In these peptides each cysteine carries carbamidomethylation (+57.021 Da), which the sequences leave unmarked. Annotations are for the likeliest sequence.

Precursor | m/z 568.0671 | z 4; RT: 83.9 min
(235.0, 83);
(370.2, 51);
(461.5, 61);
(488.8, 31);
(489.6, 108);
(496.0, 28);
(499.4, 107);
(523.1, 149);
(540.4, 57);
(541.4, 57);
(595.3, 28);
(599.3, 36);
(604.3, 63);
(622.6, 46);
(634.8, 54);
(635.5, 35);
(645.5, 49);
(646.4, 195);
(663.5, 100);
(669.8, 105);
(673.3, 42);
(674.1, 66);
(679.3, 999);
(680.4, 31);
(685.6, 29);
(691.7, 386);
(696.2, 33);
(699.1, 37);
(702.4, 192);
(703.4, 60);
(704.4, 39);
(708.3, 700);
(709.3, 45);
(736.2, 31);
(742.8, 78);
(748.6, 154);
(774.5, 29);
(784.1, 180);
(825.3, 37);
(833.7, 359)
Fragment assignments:
- y2, 235.0
- y6, 604.3
- y8, 774.5
- b12++, 691.7
- b13++, 748.6
- b13+++, 499.4
- b14++, 784.1
- b14+++, 523.1
- b15++, 833.7
- b18+++, 646.4
- b19+++, 679.3
- b20+++, 708.3
Rank 1: VNEKKDRIVDALNAVKAAVSE
Conf.: 99%
Mods: none
Elemental formula: C97H169N29O33
Calculated mass: 2268.2438 Da
Backbone bonds with an ion: 7 of 20
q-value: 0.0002
Precursor neutral mass: 2268.239 Da

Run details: Organism(s): Schizosaccharomyces pombe OY26. Experimental condition: strain: oy26; material: whole cell lysate; extract: in-gel digest with GluC. The enzyme used for digestion was Glu-C. The measurements used LTQ Orbitrap Elite as the mass spectrometer and CID for fragmentation. The fragment scans are low resolution (about ±0.5 m/z).